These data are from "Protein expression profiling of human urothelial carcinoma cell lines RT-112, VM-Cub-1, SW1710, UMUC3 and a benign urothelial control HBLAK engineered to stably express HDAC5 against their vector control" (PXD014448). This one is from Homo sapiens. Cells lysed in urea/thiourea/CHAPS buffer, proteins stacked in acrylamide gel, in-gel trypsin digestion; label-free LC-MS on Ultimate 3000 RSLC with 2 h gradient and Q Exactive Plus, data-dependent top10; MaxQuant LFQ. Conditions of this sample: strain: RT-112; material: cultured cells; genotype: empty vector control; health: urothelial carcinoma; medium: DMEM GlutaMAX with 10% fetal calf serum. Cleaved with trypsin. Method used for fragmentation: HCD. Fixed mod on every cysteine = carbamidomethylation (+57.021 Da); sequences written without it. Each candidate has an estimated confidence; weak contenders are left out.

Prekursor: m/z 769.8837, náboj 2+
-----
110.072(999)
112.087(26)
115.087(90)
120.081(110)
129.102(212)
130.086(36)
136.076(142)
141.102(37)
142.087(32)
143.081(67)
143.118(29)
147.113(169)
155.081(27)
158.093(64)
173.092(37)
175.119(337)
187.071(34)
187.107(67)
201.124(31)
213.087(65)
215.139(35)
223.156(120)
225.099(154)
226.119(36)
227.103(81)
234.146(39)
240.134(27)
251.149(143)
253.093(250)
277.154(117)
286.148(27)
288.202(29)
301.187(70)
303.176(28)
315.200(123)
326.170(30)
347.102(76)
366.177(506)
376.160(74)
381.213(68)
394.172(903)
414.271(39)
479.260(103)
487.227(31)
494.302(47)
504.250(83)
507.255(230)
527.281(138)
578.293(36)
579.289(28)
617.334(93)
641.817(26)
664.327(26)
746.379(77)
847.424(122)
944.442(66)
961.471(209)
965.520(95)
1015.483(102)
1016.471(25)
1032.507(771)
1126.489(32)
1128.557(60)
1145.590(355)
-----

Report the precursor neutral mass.
In daltons, 1537.753, from (m/z − 1.00728) × 2.

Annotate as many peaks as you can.
175.119 → y1
303.176 → y2
504.250 → y4
617.334 → y5
746.379 → y6
847.424 → y7
961.471 → y8
1032.507 → y9
1145.590 → y10
142.087 → b1
394.172 → b3
507.255 → b4
578.293 → b5
158.093 → y1-17
286.148 → y2-17
487.227 → y4-17
944.442 → y8-17
1015.483 → y9-17
1128.557 → y10-17
376.160 → b3-18
366.177 → a3
479.260 → a4
223.156 → int(HL-28)
225.099 → int(DH-28)
251.149 → int(HL)
253.093 → int(DH)
110.072 → Imm-H
112.087 → Imm-R-17

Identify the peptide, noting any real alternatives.
- [Acetyl]-VDHLANTEINSQR [99%]